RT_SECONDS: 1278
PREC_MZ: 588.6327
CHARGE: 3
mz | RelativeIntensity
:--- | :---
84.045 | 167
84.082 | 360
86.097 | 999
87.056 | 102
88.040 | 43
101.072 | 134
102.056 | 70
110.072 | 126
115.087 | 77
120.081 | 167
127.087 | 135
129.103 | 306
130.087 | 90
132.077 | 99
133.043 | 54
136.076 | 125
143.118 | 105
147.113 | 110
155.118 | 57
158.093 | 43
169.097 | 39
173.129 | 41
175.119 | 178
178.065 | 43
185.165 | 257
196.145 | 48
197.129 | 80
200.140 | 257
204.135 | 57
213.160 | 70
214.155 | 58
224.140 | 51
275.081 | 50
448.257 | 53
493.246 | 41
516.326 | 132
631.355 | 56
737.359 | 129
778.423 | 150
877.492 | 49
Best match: IVNC(+57.02)QGNTVFDNKVR (90%)
Mods: carbamidomethylation on C4
Theoretical neutral mass: 1762.8785 Da
Error: -1.2 ppm
Matched intensity: 58%
Bond coverage: 6 of 14
Neutral mass: 1762.876 Da
Order not shown by the fragments: I1-V2, N3-T8, N12-V14
Ion assignments: {"86.097": "immonium L/I", "84.082": "immonium K-NH3", "185.165": "a2", "175.119": "y1", "84.045": "immonium Q-NH3", "120.081": "immonium F", "778.423": "y6", "101.072": "immonium Q", "516.326": "y4", "87.056": "immonium N", "213.160": "b2", "631.355": "y5", "133.043": "immonium C(cam)", "275.081": "internal NC(+57.02)", "877.492": "y7", "88.040": "immonium D", "158.093": "y1-NH3"}

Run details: The sample was digested using trypsin. Fragmentation used: HCD.